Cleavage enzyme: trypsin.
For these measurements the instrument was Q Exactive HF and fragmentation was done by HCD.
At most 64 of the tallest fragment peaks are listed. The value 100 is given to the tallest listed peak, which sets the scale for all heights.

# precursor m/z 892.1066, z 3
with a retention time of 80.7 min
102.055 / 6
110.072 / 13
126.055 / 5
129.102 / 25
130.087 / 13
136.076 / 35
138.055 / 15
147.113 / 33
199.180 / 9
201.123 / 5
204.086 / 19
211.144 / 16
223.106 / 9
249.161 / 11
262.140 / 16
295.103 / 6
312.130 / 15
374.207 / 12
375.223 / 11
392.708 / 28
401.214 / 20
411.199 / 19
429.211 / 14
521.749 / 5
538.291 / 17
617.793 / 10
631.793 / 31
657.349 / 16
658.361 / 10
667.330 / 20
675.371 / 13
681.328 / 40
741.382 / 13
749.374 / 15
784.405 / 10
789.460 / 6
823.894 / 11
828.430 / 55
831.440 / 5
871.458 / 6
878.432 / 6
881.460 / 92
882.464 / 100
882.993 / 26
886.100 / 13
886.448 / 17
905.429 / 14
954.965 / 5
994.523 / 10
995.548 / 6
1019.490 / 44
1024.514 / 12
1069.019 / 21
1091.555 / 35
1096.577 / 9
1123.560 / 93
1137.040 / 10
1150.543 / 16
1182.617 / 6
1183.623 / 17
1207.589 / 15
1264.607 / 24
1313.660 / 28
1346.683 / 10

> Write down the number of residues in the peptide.
The peptide has 22 residues.

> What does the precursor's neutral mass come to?
2673.298 Da. Working: subtract the proton mass 1.00728 from the m/z, then multiply by 3.

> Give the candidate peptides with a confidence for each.
IRRNEDEEGYVPTSYVEVYLDK (0.99)

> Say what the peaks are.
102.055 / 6 [immonium E]
110.072 / 13 [n/a]
126.055 / 5 [n/a]
129.102 / 25 [y(1)-18]
130.087 / 13 [y(1)-17]
136.076 / 35 [immonium Y]
138.055 / 15 [n/a]
147.113 / 33 [y(1)]
199.180 / 9 [n/a]
201.123 / 5 [n/a]
204.086 / 19 [n/a]
211.144 / 16 [n/a]
223.106 / 9 [n/a]
249.161 / 11 [n/a]
262.140 / 16 [y(2)]
295.103 / 6 [n/a]
312.130 / 15 [n/a]
374.207 / 12 [n/a]
375.223 / 11 [y(3)]
392.708 / 28 [b(6)(2+)]
401.214 / 20 [n/a]
411.199 / 19 [n/a]
429.211 / 14 [n/a]
521.749 / 5 [b(8)(2+)]
538.291 / 17 [y(4)]
617.793 / 10 [n/a]
631.793 / 31 [b(10)(2+)]
657.349 / 16 [n/a]
658.361 / 10 [n/a]
667.330 / 20 [n/a]
675.371 / 13 [n/a]
681.328 / 40 [b(11)(2+)]
741.382 / 13 [n/a]
749.374 / 15 [y(6)-17]
784.405 / 10 [b(6)]
789.460 / 6 [n/a]
823.894 / 11 [b(14)(2+)]
828.430 / 55 [n/a]
831.440 / 5 [n/a]
871.458 / 6 [n/a]
878.432 / 6 [n/a]
881.460 / 92 [n/a]
882.464 / 100 [n/a]
882.993 / 26 [n/a]
886.100 / 13 [prec-18(3+)]
886.448 / 17 [n/a]
905.429 / 14 [b(15)(2+)]
954.965 / 5 [b(16)(2+)]
994.523 / 10 [n/a]
995.548 / 6 [n/a]
1019.490 / 44 [b(17)(2+)]
1024.514 / 12 [n/a]
1069.019 / 21 [b(18)(2+)]
1091.555 / 35 [n/a]
1096.577 / 9 [n/a]
1123.560 / 93 [n/a]
1137.040 / 10 [n/a]
1150.543 / 16 [b(19)(2+)]
1182.617 / 6 [n/a]
1183.623 / 17 [n/a]
1207.589 / 15 [n/a]
1264.607 / 24 [b(21)(2+)]
1313.660 / 28 [y(11)]
1346.683 / 10 [n/a]

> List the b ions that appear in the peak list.
b6, b8, b10, b11, b14, b15, b16, b17, b18, b19 and b21.

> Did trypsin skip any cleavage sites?
2 found, after R2 and R3.

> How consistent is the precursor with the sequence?
The calculated m/z is 892.1047, so the error is +2.1 ppm.